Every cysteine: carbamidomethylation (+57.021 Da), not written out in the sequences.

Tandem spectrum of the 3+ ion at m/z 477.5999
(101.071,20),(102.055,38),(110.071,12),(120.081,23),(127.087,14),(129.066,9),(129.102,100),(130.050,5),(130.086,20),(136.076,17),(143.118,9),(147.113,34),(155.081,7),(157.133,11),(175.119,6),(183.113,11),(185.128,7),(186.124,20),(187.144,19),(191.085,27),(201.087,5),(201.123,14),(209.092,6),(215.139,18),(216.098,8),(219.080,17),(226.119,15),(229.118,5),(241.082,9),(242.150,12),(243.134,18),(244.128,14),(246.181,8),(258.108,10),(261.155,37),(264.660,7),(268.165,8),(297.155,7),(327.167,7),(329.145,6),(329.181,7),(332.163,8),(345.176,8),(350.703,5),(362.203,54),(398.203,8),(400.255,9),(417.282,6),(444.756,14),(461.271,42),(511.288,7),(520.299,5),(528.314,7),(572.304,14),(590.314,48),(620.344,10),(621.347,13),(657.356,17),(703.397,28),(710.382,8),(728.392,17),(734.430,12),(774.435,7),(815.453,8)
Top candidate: GKTIQEALEVTNK - very high
Mods: none
Calculated mass: 1429.7777 Da
Error: +0.1 ppm
Share of listed intensity explained: 71%
Backbone bonds with an ion: 10 of 12
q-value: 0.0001
Species: Roseburia intestinalis
Observed mass: 1429.778 Da
Stretches of unproven order: G1-K2, T3-I4
Peak labels: y1 147.11 | y2 261.16 | y3 362.20 | y4 461.27 | y5 590.31 | y6 703.40 | y7 774.44 | b2 186.12 | b4 400.26 | b5 528.31 | b5^2 264.66 | b6 657.36 | b6^2 329.18 | b7 728.39 | y1-H2O 129.10 | y1-NH3 130.09 | y2-NH3 244.13 | y3-NH3 345.18 | y5-H2O 572.30 | b5-NH3 511.29 | b7-H2O 710.38 | int. AL-CO 157.13 | int. VT-H2O 183.11 | int. AL 185.13 | int. TI-CO 187.14 | int. EA 201.09 | int. VT 201.12 | int. TI 215.14 | int. TN 216.10 | int. EV 229.12 | int. IQ 242.15 | int. LE 243.13 | int. QE 258.11 | int. QEA 329.15 | Q immonium 101.07 | E immonium 102.06

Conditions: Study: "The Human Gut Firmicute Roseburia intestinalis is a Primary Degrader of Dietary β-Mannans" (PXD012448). Sample species: Roseburia intestinalis L1-82. Mid-exponential cultures; bead-beating lysis, TCA precipitation, SDS-PAGE cut into five slices, in-gel tryptic digestion, C18 ZipTip desalting; nanoLC-MS/MS on Q Exactive; MaxQuant label-free quantification. Recorded for this sample: strain: L1-82; genome: PRJNA30005; medium: YCFA with 0.5% glucose; time: mid-exponential phase. The proteins had been digested by trypsin. Instrument: Q Exactive, HCD.